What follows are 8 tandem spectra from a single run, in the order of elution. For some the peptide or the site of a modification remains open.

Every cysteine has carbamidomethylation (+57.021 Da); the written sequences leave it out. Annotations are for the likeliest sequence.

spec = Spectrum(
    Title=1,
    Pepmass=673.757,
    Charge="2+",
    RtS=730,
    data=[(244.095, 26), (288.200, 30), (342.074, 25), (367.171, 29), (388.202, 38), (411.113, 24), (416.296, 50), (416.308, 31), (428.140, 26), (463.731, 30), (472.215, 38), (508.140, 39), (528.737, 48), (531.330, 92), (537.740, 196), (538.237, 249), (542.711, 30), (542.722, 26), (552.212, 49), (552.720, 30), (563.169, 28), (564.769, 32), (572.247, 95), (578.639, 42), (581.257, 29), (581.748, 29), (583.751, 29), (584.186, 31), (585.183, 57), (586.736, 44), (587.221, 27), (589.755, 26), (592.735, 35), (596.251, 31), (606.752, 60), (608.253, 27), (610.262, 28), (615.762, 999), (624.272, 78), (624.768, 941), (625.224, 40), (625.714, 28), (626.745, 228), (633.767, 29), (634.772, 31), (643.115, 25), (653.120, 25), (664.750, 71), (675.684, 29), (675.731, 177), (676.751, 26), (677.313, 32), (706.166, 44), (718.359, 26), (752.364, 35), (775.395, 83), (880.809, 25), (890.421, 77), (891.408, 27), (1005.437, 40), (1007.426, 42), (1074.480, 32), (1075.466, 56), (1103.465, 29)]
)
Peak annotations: 624.768 -> parent-H3PO4^2 | 538.237 -> y9-H3PO4^2 13C | 537.740 -> y9-H3PO4^2 | 531.330 -> y4 | 775.395 -> y6 | 890.421 -> y7 | 664.750 -> parent-H2O^2 | 416.296 -> y3 | 586.736 -> y9^2 | 1005.437 -> y8 | 388.202 -> y6^2 | 1074.480 -> y9-H3PO4 | 581.257 -> y10-H3PO4^2 | 244.095 -> b3-H3PO4 | 342.074 -> b3
Interpretation: SSS(ph)DDEDDRLK (firm)
Neutral mass: 1345.499 Da
Specificity: one end was not made by the enzyme

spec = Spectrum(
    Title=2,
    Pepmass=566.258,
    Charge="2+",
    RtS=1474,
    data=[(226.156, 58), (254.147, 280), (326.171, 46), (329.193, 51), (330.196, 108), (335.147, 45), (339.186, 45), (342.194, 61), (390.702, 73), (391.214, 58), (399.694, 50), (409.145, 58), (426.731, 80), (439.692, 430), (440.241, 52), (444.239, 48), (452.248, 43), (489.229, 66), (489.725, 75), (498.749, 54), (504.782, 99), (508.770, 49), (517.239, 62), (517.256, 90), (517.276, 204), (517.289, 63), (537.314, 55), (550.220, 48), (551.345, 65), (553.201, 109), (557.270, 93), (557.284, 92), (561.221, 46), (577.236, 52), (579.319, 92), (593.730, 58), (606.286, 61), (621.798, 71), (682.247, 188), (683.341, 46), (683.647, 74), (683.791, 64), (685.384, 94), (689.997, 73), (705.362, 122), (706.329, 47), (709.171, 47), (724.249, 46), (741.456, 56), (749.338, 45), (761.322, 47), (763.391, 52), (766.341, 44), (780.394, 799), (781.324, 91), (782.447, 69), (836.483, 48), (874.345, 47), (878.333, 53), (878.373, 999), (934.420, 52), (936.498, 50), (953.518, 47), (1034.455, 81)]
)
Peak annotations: 878.373 -> y8 | 780.394 -> y8-H3PO4 | 439.692 -> y8^2 | 254.147 -> b3 | 517.276 -> parent-H3PO4^2 | 682.247 -> y6 | 705.362 -> b8-H3PO4 | 579.319 -> b6 | 781.324 -> y7 | 1034.455 -> y10 | 390.702 -> y8-H3PO4^2 | 489.229 -> y9^2 | 226.156 -> a3 | 440.241 -> y9-H3PO4^2 | 329.193 -> y3 | 936.498 -> y10-H3PO4 | 326.171 -> int(PVE) | 683.341 -> y7-H3PO4
Interpretation: PGVPVEGS(ph)PGR (firm)
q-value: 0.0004
Neutral mass: 1130.501 Da

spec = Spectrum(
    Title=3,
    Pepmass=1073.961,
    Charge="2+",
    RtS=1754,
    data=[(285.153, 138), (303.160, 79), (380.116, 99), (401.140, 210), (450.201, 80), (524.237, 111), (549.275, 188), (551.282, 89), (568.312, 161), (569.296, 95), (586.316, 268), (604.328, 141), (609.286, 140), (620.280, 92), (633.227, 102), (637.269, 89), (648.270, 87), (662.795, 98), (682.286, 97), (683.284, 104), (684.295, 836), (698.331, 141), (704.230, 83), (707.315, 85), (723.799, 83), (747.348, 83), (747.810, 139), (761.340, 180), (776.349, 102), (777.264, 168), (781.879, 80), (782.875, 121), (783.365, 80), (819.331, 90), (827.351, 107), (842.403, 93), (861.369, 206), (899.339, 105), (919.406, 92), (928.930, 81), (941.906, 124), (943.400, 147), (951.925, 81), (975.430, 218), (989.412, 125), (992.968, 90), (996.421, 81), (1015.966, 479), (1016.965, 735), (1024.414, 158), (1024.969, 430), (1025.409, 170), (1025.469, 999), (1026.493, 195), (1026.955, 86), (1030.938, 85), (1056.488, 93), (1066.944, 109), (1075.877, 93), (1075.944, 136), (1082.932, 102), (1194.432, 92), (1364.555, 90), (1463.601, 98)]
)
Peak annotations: 1025.469 -> parent-H3PO4^2 13C | 684.295 -> y6 | 1024.969 -> parent-H3PO4^2 | 586.316 -> y6-H3PO4 | 401.140 -> y3 | 861.369 -> b8 | 943.400 -> y8 | 941.906 -> y18^2 | 1463.601 -> b14 | 1364.555 -> b13 | 723.799 -> b14-NH3^2 | 951.925 -> b19-H3PO4^2 | 783.365 -> y7
Interpretation: TYDSGIHSGANTCVPSVSS(ph)K (tentative); or TYDSGIHSGANTCVPSVS(ph)SK (speculative)
Neutral mass: 2145.907 Da

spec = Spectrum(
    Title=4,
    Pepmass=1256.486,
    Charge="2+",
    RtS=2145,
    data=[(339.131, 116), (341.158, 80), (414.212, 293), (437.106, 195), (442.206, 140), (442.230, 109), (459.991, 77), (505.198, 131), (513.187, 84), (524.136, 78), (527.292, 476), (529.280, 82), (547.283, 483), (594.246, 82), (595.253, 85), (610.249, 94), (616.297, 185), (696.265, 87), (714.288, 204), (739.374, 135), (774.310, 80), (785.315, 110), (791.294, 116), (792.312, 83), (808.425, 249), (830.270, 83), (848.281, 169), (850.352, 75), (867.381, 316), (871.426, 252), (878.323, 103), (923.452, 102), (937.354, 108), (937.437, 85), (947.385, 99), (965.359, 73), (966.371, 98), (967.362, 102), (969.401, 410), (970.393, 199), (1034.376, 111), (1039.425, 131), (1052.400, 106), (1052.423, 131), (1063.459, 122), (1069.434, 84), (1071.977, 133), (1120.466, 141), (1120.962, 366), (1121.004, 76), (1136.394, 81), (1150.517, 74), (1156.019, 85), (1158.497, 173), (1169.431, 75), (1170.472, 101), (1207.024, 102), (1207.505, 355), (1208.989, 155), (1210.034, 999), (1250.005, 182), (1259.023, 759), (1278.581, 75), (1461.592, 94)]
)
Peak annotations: 547.283 -> y5 | 969.401 -> y9 | 1120.962 -> y22-NH3^2 | 1207.505 -> parent-H3PO4^2 | 867.381 -> b10-H3PO4 | 871.426 -> y9-H3PO4 | 714.288 -> y6 | 437.106 -> int(S(ph)PGD) | 616.297 -> y6-H3PO4 | 848.281 -> b9-H2O | 1120.466 -> y22-H2O^2 | 1052.423 -> y20^2 | 1034.376 -> b11-H2O | 785.315 -> y7 | 442.230 -> int(PSAVS) | 1052.400 -> b11 | 610.249 -> b7-H3PO4 | 696.265 -> y6-H2O | 513.187 -> b6-H3PO4 | 529.280 -> y5-H2O | 1136.394 -> y10 | 774.310 -> y14^2 | 524.136 -> b5 | 850.352 -> y16-H2O^2 | 1278.581 -> b14-H3PO4 | 965.359 -> b10
Interpretation: SS(ph)PGDSPSAVSPNLS(ph)PSAS(ph)PTSSR (speculative); or SSPGDS(ph)PSAVSPNLS(ph)PSAS(ph)PTSSR (speculative); or S(ph)SPGDSPSAVSPNLS(ph)PSAS(ph)PTSSR (speculative)
Neutral mass: 2510.957 Da

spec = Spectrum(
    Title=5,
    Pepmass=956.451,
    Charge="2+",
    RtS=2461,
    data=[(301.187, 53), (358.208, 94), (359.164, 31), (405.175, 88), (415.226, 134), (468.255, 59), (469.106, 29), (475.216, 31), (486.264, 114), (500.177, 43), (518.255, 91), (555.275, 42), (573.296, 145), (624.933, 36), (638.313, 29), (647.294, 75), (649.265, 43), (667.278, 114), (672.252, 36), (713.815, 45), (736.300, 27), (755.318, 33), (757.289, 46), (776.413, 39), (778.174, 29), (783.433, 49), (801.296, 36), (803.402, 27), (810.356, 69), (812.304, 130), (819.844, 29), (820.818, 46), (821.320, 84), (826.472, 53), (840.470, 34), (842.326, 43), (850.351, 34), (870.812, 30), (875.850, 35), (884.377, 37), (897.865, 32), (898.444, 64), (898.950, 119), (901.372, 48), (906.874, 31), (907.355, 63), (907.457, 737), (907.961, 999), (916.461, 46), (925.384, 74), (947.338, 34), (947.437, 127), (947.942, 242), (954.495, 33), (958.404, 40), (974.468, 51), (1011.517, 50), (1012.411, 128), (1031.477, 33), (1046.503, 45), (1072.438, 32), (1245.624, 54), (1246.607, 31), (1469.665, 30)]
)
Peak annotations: 907.961 -> parent-H3PO4^2 13C | 907.457 -> parent-H3PO4^2 | 947.942 -> parent-NH3^2 | 573.296 -> y7 | 415.226 -> y5 | 947.437 -> parent-H2O^2 | 667.278 -> b5 | 486.264 -> y6 | 358.208 -> y4 | 468.255 -> b4-H3PO4 | 1245.624 -> y14 | 301.187 -> y3 | 974.468 -> b9-H3PO4 | 1011.517 -> y12 | 783.433 -> y9 | 901.372 -> b7 | 713.815 -> b13^2 | 649.265 -> b5-H2O | 958.404 -> b8 | 840.470 -> y10 | 1031.477 -> b10-H3PO4 | 954.495 -> y11 | 1072.438 -> b9 | 803.402 -> b7-H3PO4 | 736.300 -> b6-H2O
Interpretation: RES(ph)LTSFGNGPLSAGGPGK (firm)
Neutral mass: 1910.887 Da

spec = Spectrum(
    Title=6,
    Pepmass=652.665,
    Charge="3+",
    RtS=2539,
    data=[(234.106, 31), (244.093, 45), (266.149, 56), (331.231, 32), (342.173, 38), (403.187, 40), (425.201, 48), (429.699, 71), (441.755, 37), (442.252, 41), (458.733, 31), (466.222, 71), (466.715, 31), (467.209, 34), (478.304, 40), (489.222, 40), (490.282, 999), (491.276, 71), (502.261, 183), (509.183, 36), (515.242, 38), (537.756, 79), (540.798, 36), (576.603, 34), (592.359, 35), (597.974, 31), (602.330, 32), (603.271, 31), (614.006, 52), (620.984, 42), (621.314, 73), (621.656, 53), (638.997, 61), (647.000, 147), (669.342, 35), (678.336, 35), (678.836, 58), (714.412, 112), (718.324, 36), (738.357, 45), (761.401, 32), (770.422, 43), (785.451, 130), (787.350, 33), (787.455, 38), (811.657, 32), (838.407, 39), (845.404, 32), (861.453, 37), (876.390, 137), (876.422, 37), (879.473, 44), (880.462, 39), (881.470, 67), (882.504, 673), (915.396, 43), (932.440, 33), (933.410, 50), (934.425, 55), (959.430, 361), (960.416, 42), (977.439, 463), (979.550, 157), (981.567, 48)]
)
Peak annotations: 490.282 -> y9^2 | 882.504 -> y8 | 977.439 -> b9 | 959.430 -> b9-H2O | 502.261 -> y4 | 979.550 -> y9 | 647.000 -> parent-NH3^3 | 876.390 -> b8 | 785.451 -> y7 | 714.412 -> y6 | 537.756 -> b10^2 | 429.699 -> b8-H2O^2 | 678.836 -> b13^2 13C | 266.149 -> int(PPA) | 879.473 -> b9-H3PO4 | 960.416 -> b9-NH3 | 442.252 -> y8^2 13C | 403.187 -> b7^2 | 478.304 -> int(PPALV) | 489.222 -> b9^2 | 441.755 -> y8^2 | 718.324 -> b6 | 540.798 -> y10^2 | 678.336 -> b13^2 | 669.342 -> b13-H2O^2 | 787.350 -> b7-H2O
Interpretation: SRPS(ph)PISATPPALVPETR (good); or S(ph)RPSPISATPPALVPETR (speculative)
Neutral mass: 1954.973 Da
Specificity: one end was not made by the enzyme

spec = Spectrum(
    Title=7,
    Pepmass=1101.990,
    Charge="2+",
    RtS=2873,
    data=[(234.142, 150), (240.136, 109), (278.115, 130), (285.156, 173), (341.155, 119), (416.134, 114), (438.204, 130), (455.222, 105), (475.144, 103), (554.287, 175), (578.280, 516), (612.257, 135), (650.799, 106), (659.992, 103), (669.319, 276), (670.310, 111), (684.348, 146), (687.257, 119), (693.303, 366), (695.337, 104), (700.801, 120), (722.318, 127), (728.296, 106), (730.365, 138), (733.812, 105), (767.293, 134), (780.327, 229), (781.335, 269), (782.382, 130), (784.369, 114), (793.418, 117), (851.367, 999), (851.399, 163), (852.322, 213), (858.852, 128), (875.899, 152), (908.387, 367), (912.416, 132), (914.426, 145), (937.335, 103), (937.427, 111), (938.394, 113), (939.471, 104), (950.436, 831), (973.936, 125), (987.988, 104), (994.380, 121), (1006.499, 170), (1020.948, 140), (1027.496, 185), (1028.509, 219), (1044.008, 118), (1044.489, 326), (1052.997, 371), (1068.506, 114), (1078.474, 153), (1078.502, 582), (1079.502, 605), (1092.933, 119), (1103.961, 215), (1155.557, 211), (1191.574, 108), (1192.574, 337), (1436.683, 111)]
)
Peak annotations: 851.367 -> y8 | 950.436 -> y9 | 1079.502 -> y11 13C | 1078.502 -> y11 | 578.280 -> y5 | 1052.997 -> parent-H3PO4^2 | 693.303 -> y6 | 669.319 -> b7-H3PO4 | 780.327 -> y7 | 1155.557 -> b13-H3PO4 | 1027.496 -> b11-H3PO4 | 554.287 -> b6-H3PO4 | 285.156 -> b3 | 234.142 -> y2 | 914.426 -> b10-H3PO4 | 767.293 -> b7 | 994.380 -> b10-H2O | 1436.683 -> y15 | 1191.574 -> y12
Interpretation: GLNLS(ph)SDSSALGAVASDSEQSK (tentative); or GLNLSS(ph)DSSALGAVASDSEQSK (speculative)
Neutral mass: 2201.965 Da

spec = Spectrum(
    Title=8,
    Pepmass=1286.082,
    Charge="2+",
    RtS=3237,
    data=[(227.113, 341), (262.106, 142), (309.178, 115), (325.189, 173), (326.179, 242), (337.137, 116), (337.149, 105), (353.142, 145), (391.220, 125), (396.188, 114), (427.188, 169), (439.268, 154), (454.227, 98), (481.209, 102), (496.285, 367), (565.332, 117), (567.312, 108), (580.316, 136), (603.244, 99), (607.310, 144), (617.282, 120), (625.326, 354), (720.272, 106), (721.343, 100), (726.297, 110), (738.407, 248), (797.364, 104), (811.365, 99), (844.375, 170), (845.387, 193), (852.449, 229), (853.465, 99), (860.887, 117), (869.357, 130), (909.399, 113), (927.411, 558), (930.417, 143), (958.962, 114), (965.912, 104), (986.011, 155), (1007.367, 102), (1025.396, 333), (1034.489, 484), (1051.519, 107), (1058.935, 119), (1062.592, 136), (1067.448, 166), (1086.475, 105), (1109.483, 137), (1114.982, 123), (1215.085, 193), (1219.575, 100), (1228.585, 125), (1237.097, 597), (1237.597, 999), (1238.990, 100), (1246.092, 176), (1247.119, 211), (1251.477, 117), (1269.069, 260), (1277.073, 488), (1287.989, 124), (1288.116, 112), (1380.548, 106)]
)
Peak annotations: 1237.597 -> parent-H3PO4^2 13C | 1237.097 -> parent-H3PO4^2 | 927.411 -> b9-H3PO4 | 1277.073 -> parent-H2O^2 | 1034.489 -> y18^2 | 496.285 -> y5 | 625.326 -> y6 | 227.113 -> y2 | 1025.396 -> b9 | 738.407 -> y7 | 326.179 -> y3 | 852.449 -> y8 | 844.375 -> b8 | 439.268 -> y4 | 607.310 -> y6-H2O | 1062.592 -> y10 | 1114.982 -> b20-NH3^2 | 1251.477 -> b11 | 567.312 -> int(PLNLE) | 1380.548 -> b12 | 1007.367 -> b9-H2O | 811.365 -> b15-H3PO4^2 | 454.227 -> int(EPLN)
Interpretation: EATSDPSRT(ph)PEEEPLNLEGLVAH (good); or EATSDPS(ph)RTPEEEPLNLEGLVAH (speculative)
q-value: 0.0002
Neutral mass: 2570.149 Da
Specificity: one end was not made by the enzyme

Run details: The sample was prepared from Homo sapiens. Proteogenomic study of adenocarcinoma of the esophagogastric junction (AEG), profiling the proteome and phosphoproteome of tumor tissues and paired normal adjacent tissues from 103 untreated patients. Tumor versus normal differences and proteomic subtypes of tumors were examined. For digestion, trypsin was used. Spectra were acquired on autoflex.